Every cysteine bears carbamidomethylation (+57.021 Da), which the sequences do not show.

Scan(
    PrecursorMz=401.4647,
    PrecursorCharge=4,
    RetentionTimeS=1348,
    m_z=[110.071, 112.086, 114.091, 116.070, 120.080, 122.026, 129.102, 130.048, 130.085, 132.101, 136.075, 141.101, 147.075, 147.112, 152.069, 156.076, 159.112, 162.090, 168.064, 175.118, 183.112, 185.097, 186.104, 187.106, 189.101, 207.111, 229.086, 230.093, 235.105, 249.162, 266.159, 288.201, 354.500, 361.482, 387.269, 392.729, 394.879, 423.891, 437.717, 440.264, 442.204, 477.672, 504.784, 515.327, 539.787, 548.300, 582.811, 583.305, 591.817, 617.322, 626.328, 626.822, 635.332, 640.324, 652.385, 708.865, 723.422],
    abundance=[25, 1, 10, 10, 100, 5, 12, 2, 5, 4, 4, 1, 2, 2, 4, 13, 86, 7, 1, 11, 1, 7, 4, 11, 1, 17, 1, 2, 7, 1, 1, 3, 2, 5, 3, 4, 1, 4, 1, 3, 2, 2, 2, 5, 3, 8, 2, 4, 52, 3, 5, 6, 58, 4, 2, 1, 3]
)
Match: SVFSSSERAHQVLR
Chance of being right: 99%
Competing matches: none
Elemental formula: C68H111N23O22; Calculated monoisotopic mass: 1601.8274 Da; Mass error: +1.4 ppm; Intensity explained: 77%; Backbone bonds with an ion: 12 of 13; Species: Homo sapiens
Interpreted peaks: imm. H (110.071) | imm. R-NH3 (112.086) | imm. F (120.080) | a2 (159.112) | y1 (175.118) | b2 (187.106) | int FS-CO (207.111) | int FS (235.105) | y2 (288.201) | y3 (387.269) | y10³⁺ (394.879) | y11³⁺ (423.891) | y7²⁺ (440.264) | y8²⁺ (504.784) | y4 (515.327) | y9-NH3²⁺ (539.787) | y9²⁺ (548.300) | y10-H2O²⁺ (582.811) | y10-NH3²⁺ (583.305) | y10²⁺ (591.817) | y11-H2O²⁺ (626.328) | y11-NH3²⁺ (626.822) | y11²⁺ (635.332) | y5 (652.385) | y12²⁺ (708.865) | y6 (723.422)

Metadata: This sample is of Homo sapiens origin. Sample details: material: urine; clinical group: healthy; extract: endogenous peptide fraction (ultrafiltrate); fraction: fraction 7-9; method: LC-MS/MS, Q Exactive. Fragmented by HCD.